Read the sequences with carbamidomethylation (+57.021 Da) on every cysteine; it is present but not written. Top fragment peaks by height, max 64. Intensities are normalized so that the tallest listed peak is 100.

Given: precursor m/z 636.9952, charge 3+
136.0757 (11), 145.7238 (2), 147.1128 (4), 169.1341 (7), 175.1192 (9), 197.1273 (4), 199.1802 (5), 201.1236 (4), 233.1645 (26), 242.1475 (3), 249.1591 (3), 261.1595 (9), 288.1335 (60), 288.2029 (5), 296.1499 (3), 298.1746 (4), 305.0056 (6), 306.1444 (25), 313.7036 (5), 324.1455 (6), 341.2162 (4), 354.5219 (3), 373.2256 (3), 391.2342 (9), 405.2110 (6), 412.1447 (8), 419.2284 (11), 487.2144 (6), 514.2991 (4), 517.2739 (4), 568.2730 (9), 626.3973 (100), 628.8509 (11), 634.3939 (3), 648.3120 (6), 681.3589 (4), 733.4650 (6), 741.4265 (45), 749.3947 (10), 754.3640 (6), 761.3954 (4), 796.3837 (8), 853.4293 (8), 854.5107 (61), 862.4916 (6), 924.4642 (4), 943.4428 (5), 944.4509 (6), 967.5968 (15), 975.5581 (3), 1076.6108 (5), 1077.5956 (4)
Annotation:
- y1 +K, 147.1128
- y2 +N, 261.1595
- y4 +GS, 405.2110
- y5 +Y, 568.2730
- y6 +L, 681.3589
- y7 +D, 796.3837
- y8 +F, 943.4428
- b2 +WH, 324.1455
- b3 +Y, 487.2144
- b6 +PIG, 754.3640
- b7 +V, 853.4293
- a2, 296.1499
- immonium Y, 136.0757
Match: WHYPIGVLFDLYGSNK
Probability: 0.90
PTMs: none
Calculated mass: 1907.9570 Da
Cleavages seen: 11 of 15
Precursor neutral mass: 1907.964 Da
Residues the ladder does not order: W1-H2, P4-G6, G13-S14

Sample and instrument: Proteolysis was carried out with trypsin. Setup: Q Exactive HF-X, HCD.